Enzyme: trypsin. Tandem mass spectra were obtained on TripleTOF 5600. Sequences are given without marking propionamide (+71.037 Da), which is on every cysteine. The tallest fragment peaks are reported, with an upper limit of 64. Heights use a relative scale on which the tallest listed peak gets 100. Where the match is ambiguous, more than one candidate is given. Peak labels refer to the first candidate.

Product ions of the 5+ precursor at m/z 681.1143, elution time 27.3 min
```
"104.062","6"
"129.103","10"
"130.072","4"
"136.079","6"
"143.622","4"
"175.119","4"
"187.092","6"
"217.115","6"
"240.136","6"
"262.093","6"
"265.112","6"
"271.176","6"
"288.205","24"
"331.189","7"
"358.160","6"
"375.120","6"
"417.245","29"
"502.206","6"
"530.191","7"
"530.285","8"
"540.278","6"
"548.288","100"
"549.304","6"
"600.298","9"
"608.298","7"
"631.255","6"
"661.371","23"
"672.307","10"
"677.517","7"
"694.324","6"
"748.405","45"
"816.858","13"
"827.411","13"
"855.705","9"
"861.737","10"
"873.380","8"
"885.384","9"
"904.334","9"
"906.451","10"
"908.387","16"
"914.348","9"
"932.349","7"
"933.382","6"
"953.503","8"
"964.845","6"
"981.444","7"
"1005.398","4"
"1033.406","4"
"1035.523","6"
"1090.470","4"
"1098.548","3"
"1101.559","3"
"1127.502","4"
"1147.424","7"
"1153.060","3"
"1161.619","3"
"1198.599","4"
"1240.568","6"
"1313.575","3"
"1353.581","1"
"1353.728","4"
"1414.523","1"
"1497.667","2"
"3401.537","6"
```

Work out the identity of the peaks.
y1+ +R at 175.119; y2+ +I at 288.205; y3+ +E at 417.245; y4+ +M at 548.288; y5+ +L at 661.371; y5++ at 331.189; y6+ +S at 748.405; y9+ +ESA at 1035.523; y10+ +Y at 1198.599; b4+ at 530.191; b7+ +ESW at 932.349; b8+ +T at 1033.406; b10+ +GG at 1147.424; b14++ at 816.858; b15++ +L at 873.380; b23+++ at 885.384; y2-NH3+ at 271.176; y4-H2O+ at 530.285; b3-H2O+ at 375.120; b16-NH3++ at 908.387; a8+ at 1005.398; p-H2O^5 at 677.517; p+ at 3401.537; int. EDL at 358.160

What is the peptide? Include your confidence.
{"CSMHESWTGGKEDLLSQKDYESASLMEIR": 0.99}

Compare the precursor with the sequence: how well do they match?
The m/z calculates to 681.1148, so the error is -0.7 ppm.

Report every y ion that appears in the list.
y1, y2, y3, y4, y5, y6, y9 and y10.

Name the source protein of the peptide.
Alpha-actinin-3 (A0A8C4FFA3), residues 391 to 419 (other genes whose proteins hold it: 8).